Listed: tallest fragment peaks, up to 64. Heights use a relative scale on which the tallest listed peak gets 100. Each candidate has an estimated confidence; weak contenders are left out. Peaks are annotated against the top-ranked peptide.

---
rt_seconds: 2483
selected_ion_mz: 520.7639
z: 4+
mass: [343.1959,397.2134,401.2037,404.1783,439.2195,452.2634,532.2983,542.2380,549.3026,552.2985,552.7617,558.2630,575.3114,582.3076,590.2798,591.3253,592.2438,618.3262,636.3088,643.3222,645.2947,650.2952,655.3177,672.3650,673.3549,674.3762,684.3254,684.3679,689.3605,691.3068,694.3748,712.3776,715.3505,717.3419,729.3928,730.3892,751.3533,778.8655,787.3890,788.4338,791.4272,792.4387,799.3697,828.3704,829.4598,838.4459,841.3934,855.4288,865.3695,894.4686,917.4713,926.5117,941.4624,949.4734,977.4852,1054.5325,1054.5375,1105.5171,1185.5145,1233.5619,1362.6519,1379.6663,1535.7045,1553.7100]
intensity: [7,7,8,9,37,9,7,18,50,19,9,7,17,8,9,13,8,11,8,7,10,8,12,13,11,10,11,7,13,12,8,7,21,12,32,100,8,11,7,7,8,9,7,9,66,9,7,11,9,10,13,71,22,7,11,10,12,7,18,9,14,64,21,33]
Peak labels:
m/z 343.1959: b3
m/z 397.2134: b4-NH3
m/z 439.2195: y3
m/z 552.2985: y4
m/z 592.2438: internal-PNNHE
m/z 689.3605: y5
m/z 788.4338: y6
m/z 917.4713: y7
m/z 1054.5325: y8
m/z 1362.6519: y11-NH3
m/z 1379.6663: y11
m/z 1535.7045: y12-H2O
m/z 1553.7100: y12
Sequence: TQIAIC[+71.0371]PNNHEVHIYEK
Est. probability: 99%
Competing matches: nothing close
Elemental formula: C91H142N26O28S
Theoretical neutral mass: 2079.0208 Da
Mass error: +2.8 ppm
Matched intensity: 24%
Cleavages seen: 9 of 16
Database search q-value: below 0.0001
Species: Homo sapiens
Measured neutral mass: 2079.026 Da
Residues whose order the peaks leave open: T1-I3, A4-I5, P7-N9, Y15-K17

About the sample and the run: The material is from Homo sapiens. Sample details: material: cerebral cortex; clinical group: chronic traumatic encephalopathy; extract: sarkosyl-insoluble fraction. Enzyme used for proteolysis: trypsin. The instrument in this experiment was timsTOF Pro.